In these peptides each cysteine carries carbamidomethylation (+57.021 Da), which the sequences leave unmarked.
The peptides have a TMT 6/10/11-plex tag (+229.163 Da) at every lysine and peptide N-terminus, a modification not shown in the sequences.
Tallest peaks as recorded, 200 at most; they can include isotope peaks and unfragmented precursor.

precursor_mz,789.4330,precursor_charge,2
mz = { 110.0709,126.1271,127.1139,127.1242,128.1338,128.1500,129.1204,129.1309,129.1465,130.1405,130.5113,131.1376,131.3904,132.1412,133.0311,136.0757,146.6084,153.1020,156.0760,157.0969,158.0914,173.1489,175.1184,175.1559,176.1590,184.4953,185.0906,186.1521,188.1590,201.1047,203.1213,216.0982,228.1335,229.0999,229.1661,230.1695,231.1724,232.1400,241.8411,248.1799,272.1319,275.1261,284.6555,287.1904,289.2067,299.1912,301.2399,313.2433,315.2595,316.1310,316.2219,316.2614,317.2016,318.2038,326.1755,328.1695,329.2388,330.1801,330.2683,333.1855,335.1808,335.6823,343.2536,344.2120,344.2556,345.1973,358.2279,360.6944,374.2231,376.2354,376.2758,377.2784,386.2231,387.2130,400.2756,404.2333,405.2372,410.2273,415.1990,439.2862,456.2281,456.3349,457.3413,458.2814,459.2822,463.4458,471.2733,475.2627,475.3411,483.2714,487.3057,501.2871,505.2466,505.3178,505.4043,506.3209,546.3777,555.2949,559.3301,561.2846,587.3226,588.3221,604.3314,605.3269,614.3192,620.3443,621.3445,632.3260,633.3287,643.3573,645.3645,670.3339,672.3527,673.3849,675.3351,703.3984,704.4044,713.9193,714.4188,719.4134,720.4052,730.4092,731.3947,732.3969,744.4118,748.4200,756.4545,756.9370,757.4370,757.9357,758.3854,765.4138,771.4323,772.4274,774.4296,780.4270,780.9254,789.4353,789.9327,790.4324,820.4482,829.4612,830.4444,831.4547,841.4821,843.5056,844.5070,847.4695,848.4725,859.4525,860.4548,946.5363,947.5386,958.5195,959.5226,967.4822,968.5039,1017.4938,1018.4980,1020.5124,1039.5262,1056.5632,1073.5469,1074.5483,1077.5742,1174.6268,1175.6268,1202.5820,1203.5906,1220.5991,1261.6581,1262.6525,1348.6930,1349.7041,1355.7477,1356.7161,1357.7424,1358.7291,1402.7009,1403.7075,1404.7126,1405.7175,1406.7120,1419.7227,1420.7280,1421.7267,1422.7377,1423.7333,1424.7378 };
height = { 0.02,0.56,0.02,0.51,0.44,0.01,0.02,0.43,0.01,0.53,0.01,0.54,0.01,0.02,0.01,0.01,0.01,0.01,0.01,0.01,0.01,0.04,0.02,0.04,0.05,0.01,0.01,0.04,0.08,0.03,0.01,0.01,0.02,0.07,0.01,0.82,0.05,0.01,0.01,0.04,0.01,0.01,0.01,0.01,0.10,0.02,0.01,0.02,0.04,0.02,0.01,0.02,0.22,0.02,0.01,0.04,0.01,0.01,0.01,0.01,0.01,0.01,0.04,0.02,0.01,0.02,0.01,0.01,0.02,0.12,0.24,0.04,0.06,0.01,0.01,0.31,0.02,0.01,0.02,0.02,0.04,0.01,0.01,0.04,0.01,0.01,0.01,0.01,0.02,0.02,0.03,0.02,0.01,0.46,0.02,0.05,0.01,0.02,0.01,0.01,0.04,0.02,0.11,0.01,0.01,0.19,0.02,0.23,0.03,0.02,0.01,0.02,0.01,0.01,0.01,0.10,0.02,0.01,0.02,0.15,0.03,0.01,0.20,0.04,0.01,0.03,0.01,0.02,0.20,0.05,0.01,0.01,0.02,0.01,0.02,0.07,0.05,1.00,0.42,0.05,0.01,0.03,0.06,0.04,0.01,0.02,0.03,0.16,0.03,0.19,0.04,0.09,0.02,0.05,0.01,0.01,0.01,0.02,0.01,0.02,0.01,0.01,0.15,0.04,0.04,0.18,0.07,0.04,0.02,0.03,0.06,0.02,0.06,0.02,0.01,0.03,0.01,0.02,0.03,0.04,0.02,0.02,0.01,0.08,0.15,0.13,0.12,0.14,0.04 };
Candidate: SSPMVQVDEK
Assignment confidence: 0.99
Modifications: only the fixed ones | Molecular formula: C62[13C]8H118N14[15N]2O22S | Monoisotopic mass: 1576.8536 Da | Error: -1.4 ppm | Matched intensity: 77% | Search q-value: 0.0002 | Observed mass: 1576.851 Da
Labelled peaks:
* 126.13 = tag reporter
* 127.12 = tag reporter
* 128.13 = tag reporter
* 129.13 = tag reporter
* 130.14 = tag reporter
* 131.14 = tag reporter
* 132.14 = tag reporter M+1
* 157.10 = internal-SP-CO
* 185.09 = internal-SP
* 201.10 = internal-PM-CO
* 228.13 = internal-VQ
* 229.10 = internal-PM
* 230.17 = intact tag
* 231.17 = intact tag M+1
* 289.21 = a1
* 316.13 = internal-SPM
* 317.20 = b1
* 318.20 = b1 M+1
* 328.17 = internal-PMV
* 376.24 = a2
* 376.28 = y1
* 377.28 = y1 M+1
* 386.22 = b2-H2O
* 404.23 = b2
* 405.24 = b2 M+1
* 415.20 = internal-SPMV
* 456.23 = internal-PMVQ
* 483.27 = b3-H2O
* 487.31 = y2-H2O
* 501.29 = b3
* 505.32 = y2
* 506.32 = y2 M+1
* 555.29 = internal-PMVQV
* 604.33 = a4
* 614.32 = b4-H2O
* 620.34 = y3
* 621.34 = y3 M+1
* 632.33 = b4
* 633.33 = b4 M+1
* 703.40 = a5
* 704.40 = a5 M+1
* 719.41 = y4
* 731.39 = b5
* 732.40 = b5 M+1
* 780.43 = precursor-H2O²⁺
* 780.93 = precursor-H2O²⁺ M+1
* 789.44 = precursor²⁺
* 789.93 = precursor²⁺ M+1
* 790.43 = precursor²⁺ M+2
* 829.46 = y5-H2O
* 830.44 = y5-NH3
* 831.45 = a6
* 847.47 = y5
* 848.47 = y5 M+1
* 859.45 = b6
* 860.45 = b6 M+1
* 946.54 = y6
* 947.54 = y6 M+1
* 958.52 = b7
* 959.52 = b7 M+1
* 1073.55 = b8
* 1074.55 = b8 M+1
* 1077.57 = y7
* 1174.63 = y8
* 1175.63 = y8 M+1
* 1202.58 = b9
* 1203.59 = b9 M+1
* 1261.66 = y9
* 1262.65 = y9 M+1

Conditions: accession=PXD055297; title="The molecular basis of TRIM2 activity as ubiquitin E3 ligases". Organisms in this study: Homo sapiens and Mus musculus. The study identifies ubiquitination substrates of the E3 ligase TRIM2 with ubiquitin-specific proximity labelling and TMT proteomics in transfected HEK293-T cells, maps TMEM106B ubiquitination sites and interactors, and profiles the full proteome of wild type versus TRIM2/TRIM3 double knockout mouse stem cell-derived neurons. Conditions of this sample: method: TMT isobaric labelling, high pH reversed-phase fractionation, nanoLC-MS/MS DDA; fraction: fraction 10. The digesting enzyme was trypsin. The experiment used HCD for fragmentation.